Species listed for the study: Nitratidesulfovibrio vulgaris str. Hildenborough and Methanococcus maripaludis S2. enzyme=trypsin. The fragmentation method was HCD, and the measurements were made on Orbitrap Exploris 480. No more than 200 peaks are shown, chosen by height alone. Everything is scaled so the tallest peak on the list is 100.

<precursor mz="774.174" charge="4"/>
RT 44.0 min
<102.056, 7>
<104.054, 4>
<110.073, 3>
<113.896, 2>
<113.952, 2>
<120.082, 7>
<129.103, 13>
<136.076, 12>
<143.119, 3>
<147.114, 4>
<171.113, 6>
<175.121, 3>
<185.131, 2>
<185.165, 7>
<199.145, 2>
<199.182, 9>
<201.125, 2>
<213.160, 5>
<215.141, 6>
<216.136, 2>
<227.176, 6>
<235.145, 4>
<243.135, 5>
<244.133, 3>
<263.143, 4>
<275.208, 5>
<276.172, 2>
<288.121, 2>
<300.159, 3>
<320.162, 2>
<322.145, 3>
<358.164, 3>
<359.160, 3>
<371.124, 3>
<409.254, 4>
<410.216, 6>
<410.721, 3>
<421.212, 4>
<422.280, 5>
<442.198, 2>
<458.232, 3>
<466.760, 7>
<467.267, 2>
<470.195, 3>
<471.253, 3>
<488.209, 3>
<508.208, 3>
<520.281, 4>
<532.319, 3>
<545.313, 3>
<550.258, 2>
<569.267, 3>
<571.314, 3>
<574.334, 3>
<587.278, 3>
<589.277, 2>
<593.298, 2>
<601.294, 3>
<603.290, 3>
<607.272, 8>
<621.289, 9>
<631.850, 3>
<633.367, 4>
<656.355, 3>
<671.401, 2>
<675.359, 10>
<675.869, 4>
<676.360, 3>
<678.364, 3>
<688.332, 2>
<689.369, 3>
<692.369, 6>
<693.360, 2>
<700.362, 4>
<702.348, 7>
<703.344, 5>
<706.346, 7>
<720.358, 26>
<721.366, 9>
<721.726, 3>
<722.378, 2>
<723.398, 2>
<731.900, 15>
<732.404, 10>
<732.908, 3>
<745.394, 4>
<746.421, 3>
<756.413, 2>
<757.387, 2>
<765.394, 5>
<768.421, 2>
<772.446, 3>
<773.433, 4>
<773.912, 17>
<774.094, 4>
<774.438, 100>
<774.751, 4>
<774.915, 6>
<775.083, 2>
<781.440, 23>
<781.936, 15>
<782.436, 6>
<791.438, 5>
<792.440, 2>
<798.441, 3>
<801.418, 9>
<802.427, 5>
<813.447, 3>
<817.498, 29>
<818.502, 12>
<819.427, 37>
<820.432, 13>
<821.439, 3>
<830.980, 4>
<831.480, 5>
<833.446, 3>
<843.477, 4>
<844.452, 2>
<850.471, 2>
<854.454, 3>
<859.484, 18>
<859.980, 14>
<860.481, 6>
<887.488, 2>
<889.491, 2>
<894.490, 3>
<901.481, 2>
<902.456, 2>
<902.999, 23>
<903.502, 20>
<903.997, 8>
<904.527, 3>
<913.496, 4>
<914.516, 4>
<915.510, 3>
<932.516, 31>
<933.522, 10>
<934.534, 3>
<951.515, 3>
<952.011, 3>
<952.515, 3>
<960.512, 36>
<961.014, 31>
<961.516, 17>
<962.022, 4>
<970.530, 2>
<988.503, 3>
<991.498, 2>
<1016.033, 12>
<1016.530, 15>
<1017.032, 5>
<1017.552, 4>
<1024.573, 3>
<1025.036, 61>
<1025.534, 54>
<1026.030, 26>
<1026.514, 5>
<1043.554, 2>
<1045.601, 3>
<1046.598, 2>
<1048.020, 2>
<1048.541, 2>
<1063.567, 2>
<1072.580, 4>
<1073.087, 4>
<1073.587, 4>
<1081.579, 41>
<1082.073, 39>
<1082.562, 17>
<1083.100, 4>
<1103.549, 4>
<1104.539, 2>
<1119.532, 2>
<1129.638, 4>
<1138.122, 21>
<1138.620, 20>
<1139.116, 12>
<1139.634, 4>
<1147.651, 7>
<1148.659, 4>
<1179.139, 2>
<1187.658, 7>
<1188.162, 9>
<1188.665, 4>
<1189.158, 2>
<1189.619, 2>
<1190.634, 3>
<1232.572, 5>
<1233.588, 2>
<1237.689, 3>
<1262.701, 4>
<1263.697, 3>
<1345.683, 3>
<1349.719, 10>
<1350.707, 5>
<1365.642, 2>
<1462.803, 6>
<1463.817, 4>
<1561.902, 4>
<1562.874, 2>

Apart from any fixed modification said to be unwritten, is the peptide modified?
Modifications to report: none.

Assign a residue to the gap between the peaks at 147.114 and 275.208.
The gap amounts to 128.094; the matching residue is lysine (K) at residue mass 128.095.

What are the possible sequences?
IGETGYVVLIEDSGVVLSDSKDPANLFKK
Confidence: very strong

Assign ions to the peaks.
E immonium = 102.056, F immonium = 120.082, y(1)-18 = 129.103, Y immonium = 136.076, a(2) = 143.119, y(1) = 147.114, b(2) = 171.113, int. VL-28 = 185.165, int. VV = 199.145, int. LI-28 = 199.182, int. LS = 201.125, int. VL = 213.160, int. IE-28 = 215.141, int. SK = 216.136, int. LI = 227.176, int. YV-28 = 235.145, int. IE = 243.135, int. KD = 244.133, int. YV = 263.143, y(2) = 275.208, int. FK = 276.172, int. GET = 288.121, b(3) = 300.159, int. GYV = 320.162, int. TGY = 322.145, int. IED = 358.164, int. DSGV = 359.160, y(7)^2 = 409.254, int. TGYV = 421.212, y(3) = 422.280, b(5) = 458.232, y(8)^2 = 466.760, y(10)^2 = 574.334, a(6) = 593.298, b(6)-18 = 603.290, b(6) = 621.289, y(11)^2 = 631.850, y(12)^2 = 675.359, a(7) = 692.369, b(7)-18 = 702.348, b(7) = 720.358, b(7) 13C = 721.366, y(13)-17^2 = 723.398, y(13)^2 = 731.900, y(13)^2 13C = 732.404, y(13)^2 13C2 = 732.908, y(14)-18^2 = 772.446, y(14)^2 = 781.440, y(14)^2 13C = 781.936, y(14)^2 13C2 = 782.436, a(8) = 791.438, a(8) 13C = 792.440, b(8)-18 = 801.418, b(8)-18 13C = 802.427, y(7) = 817.498, y(7) 13C = 818.502, b(8) = 819.427, b(8) 13C = 820.432, b(8) 13C2 = 821.439, y(15)^2 = 830.980, y(15)^2 13C = 831.480, y(16)-18^2 = 850.471, y(16)^2 = 859.484, y(16)^2 13C = 859.980, y(16)^2 13C2 = 860.481, y(17)-17^2 = 894.490, y(17)^2 = 902.999, y(17)^2 13C = 903.502, y(17)^2 13C2 = 903.997, a(9) = 904.527, b(9)-18 = 914.516, b(9) = 932.516, b(9) 13C = 933.522, y(18)-18^2 = 951.515, y(18)-18^2 13C = 952.011, y(18)-18^2 13C2 = 952.515, y(18)^2 = 960.512, y(18)^2 13C = 961.014, y(18)^2 13C2 = 961.516, y(18)^2 13C3 = 962.022, y(19)-18^2 = 1016.033, y(19)-18^2 13C = 1016.530, y(19)-18^2 13C2 = 1017.032, y(19)^2 = 1025.036, y(19)^2 13C = 1025.534, y(19)^2 13C2 = 1026.030, b(10) = 1045.601, b(10) 13C = 1046.598, b(21)-18^2 = 1072.580, b(21)-18^2 13C = 1073.087, b(21)-18^2 13C2 = 1073.587, b(21)^2 = 1081.579, b(21)^2 13C = 1082.073, y(10)-18 = 1129.638, y(21)^2 = 1138.122, y(21)^2 13C = 1138.620, y(21)^2 13C2 = 1139.116, y(10) = 1147.651, y(10) 13C = 1148.659, y(22)-17^2 = 1179.139, y(22)^2 = 1187.658, y(22)^2 13C = 1188.162, y(22)^2 13C2 = 1188.665, y(22)^2 13C3 = 1189.158, y(11) = 1262.701, y(11) 13C = 1263.697, y(12) = 1349.719, y(13) = 1462.803, y(13) 13C = 1463.817